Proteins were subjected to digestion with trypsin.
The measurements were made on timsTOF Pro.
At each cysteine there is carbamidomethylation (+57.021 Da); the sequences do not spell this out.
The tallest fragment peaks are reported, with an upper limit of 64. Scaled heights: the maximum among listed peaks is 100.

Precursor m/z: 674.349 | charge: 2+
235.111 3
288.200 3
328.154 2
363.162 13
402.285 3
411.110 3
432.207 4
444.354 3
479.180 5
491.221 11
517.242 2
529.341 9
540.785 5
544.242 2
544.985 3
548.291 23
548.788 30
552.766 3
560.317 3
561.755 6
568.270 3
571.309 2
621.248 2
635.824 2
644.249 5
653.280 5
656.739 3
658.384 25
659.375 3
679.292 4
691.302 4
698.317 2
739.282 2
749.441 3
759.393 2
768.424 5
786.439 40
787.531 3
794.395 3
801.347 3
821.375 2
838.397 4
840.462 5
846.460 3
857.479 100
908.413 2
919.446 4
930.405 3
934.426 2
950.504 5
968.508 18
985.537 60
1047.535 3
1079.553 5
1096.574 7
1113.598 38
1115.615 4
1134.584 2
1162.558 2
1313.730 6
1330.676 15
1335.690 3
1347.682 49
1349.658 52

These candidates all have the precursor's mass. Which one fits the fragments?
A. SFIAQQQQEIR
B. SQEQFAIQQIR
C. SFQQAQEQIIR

Select C (SFQQAQEQIIR). Matched b and y ions per candidate: 3 for A, 2 for B and 9 for C.

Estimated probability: 99%
Ion assignments: 288.200 = y2, 363.162 = b3, 491.221 = b4, 529.341 = y4, 544.242 = b5-H2O, 548.291 = y9-H2O(2+), 548.788 = y9-NH3(2+), 658.384 = y5, 768.424 = y6-H2O, 786.439 = y6, 801.347 = b7-H2O, 840.462 = y7-NH3, 857.479 = y7, 968.508 = y8-NH3, 985.537 = y8, 1096.574 = y9-NH3, 1113.598 = y9